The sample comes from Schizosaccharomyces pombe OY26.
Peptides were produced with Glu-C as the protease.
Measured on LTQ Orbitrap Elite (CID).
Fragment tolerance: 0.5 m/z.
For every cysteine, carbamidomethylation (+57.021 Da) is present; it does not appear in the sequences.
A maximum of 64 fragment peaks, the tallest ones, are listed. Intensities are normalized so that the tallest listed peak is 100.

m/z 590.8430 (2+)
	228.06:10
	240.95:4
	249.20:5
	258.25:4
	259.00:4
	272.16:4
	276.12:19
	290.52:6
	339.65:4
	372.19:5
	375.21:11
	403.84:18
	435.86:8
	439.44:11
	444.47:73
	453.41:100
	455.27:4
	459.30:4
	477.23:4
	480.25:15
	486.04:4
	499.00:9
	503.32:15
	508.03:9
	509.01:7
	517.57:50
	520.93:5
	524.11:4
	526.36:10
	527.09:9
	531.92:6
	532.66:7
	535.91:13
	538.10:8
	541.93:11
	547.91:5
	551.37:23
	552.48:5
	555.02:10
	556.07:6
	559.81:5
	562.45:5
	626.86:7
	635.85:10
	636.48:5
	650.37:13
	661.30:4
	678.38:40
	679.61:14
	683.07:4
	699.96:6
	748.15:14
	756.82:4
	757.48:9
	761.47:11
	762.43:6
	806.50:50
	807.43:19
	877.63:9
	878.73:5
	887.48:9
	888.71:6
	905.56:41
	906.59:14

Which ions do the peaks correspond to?
258.25 -> y2-H2O, 272.16 -> b2, 276.12 -> y2, 375.21 -> y3, 403.84 -> b7^2, 453.41 -> b8^2, 455.27 -> y8^2, 480.25 -> b4, 503.32 -> y4, 517.57 -> b9^2, 650.37 -> a6, 661.30 -> b6-NH3, 678.38 -> b6, 806.50 -> b7, 807.43 -> b7 13C, 887.48 -> b8-H2O, 905.56 -> b8, 906.59 -> b8 13C

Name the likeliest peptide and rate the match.
RDAHVVKVKE (99%)

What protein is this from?
Putative proline--tRNA ligase C19C7.06 (prs1, O60155), residues 616 to 625.

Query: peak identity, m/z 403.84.
The ion b7^2 gives the peak at m/z 403.84; it corresponds to the first 7 residues (RDAHVVK), charge 2+.

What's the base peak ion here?
Ion b8^2 is the peak at m/z 453.41: the first 8 residues (RDAHVVKV), charge 2+.